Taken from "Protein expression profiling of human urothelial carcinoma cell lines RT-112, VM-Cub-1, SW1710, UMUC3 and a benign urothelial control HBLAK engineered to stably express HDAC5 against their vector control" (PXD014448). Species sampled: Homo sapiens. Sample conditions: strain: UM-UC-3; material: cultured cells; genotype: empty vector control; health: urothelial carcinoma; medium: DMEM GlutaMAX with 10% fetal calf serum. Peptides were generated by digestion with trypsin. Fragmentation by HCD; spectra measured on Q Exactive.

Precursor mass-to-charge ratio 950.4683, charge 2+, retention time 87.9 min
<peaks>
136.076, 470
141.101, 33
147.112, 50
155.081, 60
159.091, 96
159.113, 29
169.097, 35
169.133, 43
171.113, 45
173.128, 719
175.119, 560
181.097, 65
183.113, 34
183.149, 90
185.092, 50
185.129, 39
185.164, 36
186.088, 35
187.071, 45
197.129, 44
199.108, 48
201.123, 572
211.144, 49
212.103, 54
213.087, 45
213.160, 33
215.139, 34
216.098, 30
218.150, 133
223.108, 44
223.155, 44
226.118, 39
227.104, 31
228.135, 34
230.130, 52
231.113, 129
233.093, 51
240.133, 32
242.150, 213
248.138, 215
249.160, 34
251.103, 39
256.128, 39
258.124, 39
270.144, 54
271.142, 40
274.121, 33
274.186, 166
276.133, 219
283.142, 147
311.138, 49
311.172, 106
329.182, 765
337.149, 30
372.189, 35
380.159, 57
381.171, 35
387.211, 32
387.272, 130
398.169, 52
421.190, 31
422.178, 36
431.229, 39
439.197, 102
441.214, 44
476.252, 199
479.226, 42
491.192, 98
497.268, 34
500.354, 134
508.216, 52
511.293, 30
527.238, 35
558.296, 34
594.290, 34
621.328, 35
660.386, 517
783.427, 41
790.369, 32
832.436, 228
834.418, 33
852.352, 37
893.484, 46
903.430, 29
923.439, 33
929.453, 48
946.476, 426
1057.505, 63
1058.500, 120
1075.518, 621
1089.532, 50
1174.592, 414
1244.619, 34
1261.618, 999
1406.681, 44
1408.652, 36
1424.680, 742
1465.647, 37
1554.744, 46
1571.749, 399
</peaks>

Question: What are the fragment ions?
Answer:
175.12 y(1) +R
274.19 y(2) +V
387.27 y(3) +L
500.35 y(4) +L
660.39 y(5) +C[+57.0215]
832.44 y(7) +GD
946.48 y(8) +N
1075.52 y(9) +E
1174.59 y(10) +V
1261.62 y(11) +S
1424.68 y(12) +Y
1571.75 y(13) +F
201.12 b(2) +SL
329.18 b(3) +Q
476.25 b(4) +F
929.45 y(8)-NH3
1057.51 y(9)-H2O
1058.50 y(9)-NH3
1406.68 y(12)-H2O
183.11 b(2)-H2O
311.17 b(3)-H2O
173.13 a(2)
185.16 internal LV-CO
213.16 internal LV
223.11 internal YS-CO
233.09 internal YS-H2O
242.15 internal LQ
248.14 internal QF-CO
251.10 internal YS
274.12 internal C[+57.0215]L
276.13 internal QF
283.14 internal FY-CO
311.14 internal FY
380.16 internal FYS-H2O
398.17 internal FYS
439.20 internal QFY
136.08 Imm-Y

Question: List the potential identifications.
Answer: SLQFYSVENGDC[+57.0215]LLVR
Est. probability: 99%

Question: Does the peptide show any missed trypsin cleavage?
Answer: Zero missed sites.

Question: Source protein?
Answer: Tubulin-specific chaperone E (TBCE, Q15813), residues 511 to 526.